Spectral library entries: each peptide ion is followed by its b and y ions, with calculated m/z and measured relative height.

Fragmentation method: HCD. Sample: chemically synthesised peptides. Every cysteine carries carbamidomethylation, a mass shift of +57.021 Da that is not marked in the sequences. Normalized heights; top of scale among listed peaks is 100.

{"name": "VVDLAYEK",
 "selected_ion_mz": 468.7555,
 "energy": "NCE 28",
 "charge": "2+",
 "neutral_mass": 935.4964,
 "peak_list": [[147.11, 2, "y1"], [199.14, 22, "b2"], [276.16, 6, "y2"], [314.17, 7, "b3"], [439.22, 9, "y3"], [510.26, 10, "y4"], [623.34, 13, "y5"], [738.37, 100, "y6"], [837.44, 26, "y7"]]}

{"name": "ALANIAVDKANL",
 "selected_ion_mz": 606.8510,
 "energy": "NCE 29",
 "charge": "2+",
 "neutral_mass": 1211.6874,
 "peak_list": [[132.10, 8, "y1"], [185.13, 52, "b2"], [246.14, 7, "y2"], [256.17, 19, "b3"], [370.21, 43, "b4"], [445.28, 12, "y4"], [483.29, 24, "b5"], [554.33, 5, "b6"], [560.30, 26, "y5"], [653.40, 3, "b7"], [659.37, 38, "y6"], [730.41, 100, "y7"], [843.49, 21, "y8"], [896.52, 2, "b9"], [957.54, 21, "y9"], [967.56, 9, "b10"], [1028.57, 19, "y10"], [1081.60, 6, "b11"]]}

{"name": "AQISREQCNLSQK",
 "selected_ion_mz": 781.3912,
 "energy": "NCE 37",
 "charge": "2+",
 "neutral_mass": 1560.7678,
 "peak_list": [[147.11, 43, "y1"], [200.10, 100, "b2"], [275.17, 23, "y2"], [362.20, 55, "y3"], [475.29, 9, "y4"], [556.32, 7, "b5"], [600.79, 9, "b10²⁺"], [685.36, 9, "b6"], [813.42, 32, "b7"], [973.45, 26, "b8"], [1087.49, 92, "b9"], [1200.58, 36, "b10"], [1249.60, 10, "y10"], [1287.61, 46, "b11"], [1415.67, 21, "b12"]]}

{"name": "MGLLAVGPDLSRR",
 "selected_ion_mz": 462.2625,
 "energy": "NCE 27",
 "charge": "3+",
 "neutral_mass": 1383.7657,
 "peak_list": [[175.12, 3, "y1"], [189.07, 17, "b2"], [266.17, 4, "y4²⁺"], [302.15, 20, "b3"], [372.21, 3, "y6²⁺"], [400.72, 19, "y7²⁺"], [415.24, 2, "b4"], [450.26, 30, "y8²⁺"], [485.78, 81, "y9²⁺"], [486.27, 37, "b5"], [531.34, 5, "y4"], [542.32, 76, "y10²⁺"], [598.86, 21, "y11²⁺"], [627.37, 100, "y12²⁺"], [800.44, 2, "y7"]]}

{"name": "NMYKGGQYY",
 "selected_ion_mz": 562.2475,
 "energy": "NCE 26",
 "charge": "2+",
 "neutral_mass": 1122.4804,
 "peak_list": [[182.08, 64, "y1"], [246.09, 23, "b2"], [345.14, 31, "y2"], [390.18, 6, "b7²⁺"], [409.15, 10, "b3"], [471.71, 3, "b8²⁺"], [505.23, 4, "y8²⁺"], [587.25, 3, "y5"], [651.29, 4, "b6"], [715.34, 21, "y6"], [779.35, 42, "b7"], [878.40, 100, "y7"], [942.41, 33, "b8"], [1009.44, 6, "y8"]]}

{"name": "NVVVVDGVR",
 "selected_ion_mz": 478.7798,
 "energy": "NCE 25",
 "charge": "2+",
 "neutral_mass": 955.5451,
 "peak_list": [[175.12, 1, "y1"], [214.12, 51, "b2"], [313.19, 25, "b3"], [331.21, 11, "y3"], [372.22, 3, "y7²⁺"], [412.26, 5, "b4"], [446.24, 7, "y4"], [545.30, 26, "y5"], [644.37, 54, "y6"], [743.44, 100, "y7"]]}

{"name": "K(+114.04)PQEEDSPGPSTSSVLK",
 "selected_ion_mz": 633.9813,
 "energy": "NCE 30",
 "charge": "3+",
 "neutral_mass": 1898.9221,
 "peak_list": [[147.11, 8, "y1"], [260.20, 6, "y2"], [340.20, 8, "b2"], [359.27, 2, "y3"], [363.67, 2, "b5²⁺"], [409.73, 66, "y8²⁺"], [421.19, 4, "b6²⁺"], [438.25, 4, "y9²⁺"], [446.30, 3, "y4"], [464.70, 7, "b7²⁺"], [468.26, 6, "b3"], [486.77, 100, "y10²⁺"], [513.23, 4, "b8²⁺"], [530.29, 7, "y11²⁺"], [533.33, 7, "y5"], [541.74, 6, "b9²⁺"], [590.27, 1, "b10²⁺"], [597.30, 8, "b4"], [634.38, 14, "y6"], [721.41, 21, "y7"], [726.34, 9, "b5"], [818.46, 48, "y8"], [841.37, 16, "b6"], [875.48, 53, "y9"], [928.40, 51, "b7"], [972.54, 24, "y10"], [1059.57, 2, "y11"], [1082.47, 12, "b9"]]}

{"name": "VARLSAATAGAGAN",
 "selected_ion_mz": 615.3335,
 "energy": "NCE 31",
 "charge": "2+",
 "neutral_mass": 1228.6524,
 "peak_list": [[133.06, 100, "y1"], [171.11, 2, "b2"], [204.10, 30, "y2"], [261.12, 22, "y3"], [327.21, 4, "b3"], [332.16, 10, "y4"], [385.73, 6, "b8²⁺"], [389.18, 16, "y5"], [421.25, 8, "b9²⁺"], [440.30, 3, "b4"], [449.76, 50, "b10²⁺"], [460.22, 7, "y6"], [485.28, 21, "b11²⁺"], [513.79, 25, "b12²⁺"], [527.33, 6, "b5"], [549.31, 4, "b13²⁺"], [561.26, 4, "y7"], [598.37, 8, "b6"], [632.30, 2, "y8"], [669.40, 22, "b7"], [770.45, 23, "b8"], [841.49, 34, "b9"], [898.51, 32, "b10"], [969.55, 41, "b11"], [1026.57, 35, "b12"], [1097.61, 23, "b13"]]}

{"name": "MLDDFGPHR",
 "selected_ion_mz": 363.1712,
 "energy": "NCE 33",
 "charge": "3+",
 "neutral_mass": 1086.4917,
 "peak_list": [[156.59, 2, "y2²⁺"], [175.12, 40, "y1"], [205.12, 19, "y3²⁺"], [233.63, 14, "y4²⁺"], [245.13, 5, "b2"], [307.16, 18, "y5²⁺"], [312.18, 17, "y2"], [364.68, 4, "y6²⁺"], [409.23, 46, "y3"], [422.19, 6, "y7²⁺"], [466.25, 100, "y4"], [475.19, 2, "b4"], [613.32, 59, "y5"], [728.35, 34, "y6"], [843.37, 34, "y7"]]}

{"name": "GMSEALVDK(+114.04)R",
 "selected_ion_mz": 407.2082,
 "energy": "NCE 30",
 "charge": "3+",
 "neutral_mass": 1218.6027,
 "peak_list": [[175.12, 16, "y1"], [189.07, 18, "b2"], [266.65, 2, "y3²⁺"], [276.10, 5, "b3"], [316.18, 4, "y4²⁺"], [372.72, 5, "y5²⁺"], [408.24, 3, "y6²⁺"], [417.26, 79, "y2"], [476.18, 3, "b5"], [516.28, 2, "y8²⁺"], [532.28, 98, "y3"], [631.35, 100, "y4"], [744.44, 41, "y5"], [815.47, 49, "y6"]]}

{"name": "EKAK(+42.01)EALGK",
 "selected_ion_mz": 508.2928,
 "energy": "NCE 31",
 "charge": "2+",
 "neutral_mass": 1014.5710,
 "peak_list": [[147.11, 14, "y1"], [204.13, 29, "y2"], [258.14, 5, "b2"], [317.22, 10, "y3"], [329.18, 4, "b3"], [388.26, 10, "y4"], [443.77, 12, "y8²⁺"], [499.29, 100, "b4"], [517.30, 12, "y5"], [687.40, 12, "y6"], [699.37, 3, "b6"], [758.44, 43, "y7"], [812.45, 2, "b7"], [869.47, 1, "b8"]]}

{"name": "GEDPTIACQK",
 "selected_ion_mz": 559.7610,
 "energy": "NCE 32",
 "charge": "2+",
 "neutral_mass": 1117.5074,
 "peak_list": [[147.11, 12, "y1"], [187.07, 59, "b2"], [275.17, 8, "y2"], [302.10, 25, "b3"], [310.17, 2, "y5²⁺"], [399.15, 3, "b4"], [409.22, 100, "y7²⁺"], [435.20, 22, "y3"], [466.73, 10, "y8²⁺"], [506.24, 79, "y4"], [613.28, 4, "b6"], [619.32, 43, "y5"], [684.32, 3, "b7"], [720.37, 40, "y6"], [817.42, 78, "y7"], [932.45, 23, "y8"]]}

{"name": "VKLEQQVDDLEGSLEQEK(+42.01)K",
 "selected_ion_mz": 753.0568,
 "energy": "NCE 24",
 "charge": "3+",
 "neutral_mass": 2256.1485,
 "peak_list": [[147.11, 24, "y1"], [317.22, 12, "y2"], [408.73, 9, "y6²⁺"], [480.75, 25, "y8²⁺"], [528.27, 13, "b9²⁺"], [574.32, 24, "y4"], [649.34, 14, "b11²⁺"], [703.36, 62, "y5"], [726.41, 12, "b6"], [816.45, 35, "y6"], [903.48, 30, "y7"], [960.50, 100, "y8"], [1055.54, 46, "b9"], [1089.54, 45, "y9"], [1168.62, 13, "b10"], [1202.63, 14, "y10"], [1297.66, 12, "b11"]]}

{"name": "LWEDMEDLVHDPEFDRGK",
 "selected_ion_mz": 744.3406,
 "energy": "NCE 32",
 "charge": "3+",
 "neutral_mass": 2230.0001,
 "peak_list": [[147.11, 2, "y1"], [159.09, 17, "immonium W"], [204.13, 1, "y2"], [300.17, 54, "b2"], [360.24, 13, "y3"], [424.72, 6, "y7²⁺"], [429.21, 5, "b3"], [475.26, 4, "y4"], [550.76, 13, "y9²⁺"], [600.29, 5, "y10²⁺"], [622.33, 8, "y5"], [656.84, 8, "y11²⁺"], [714.35, 8, "y12²⁺"], [751.37, 2, "y6"], [778.87, 12, "y13²⁺"], [844.39, 21, "y14²⁺"], [848.43, 100, "y7"], [901.90, 38, "y15²⁺"], [963.45, 21, "y8"], [966.43, 74, "y16²⁺"], [1059.47, 13, "y17²⁺"], [1100.51, 27, "y9"], [1199.58, 9, "y10"], [1312.66, 2, "y11"], [1427.69, 2, "y12"]]}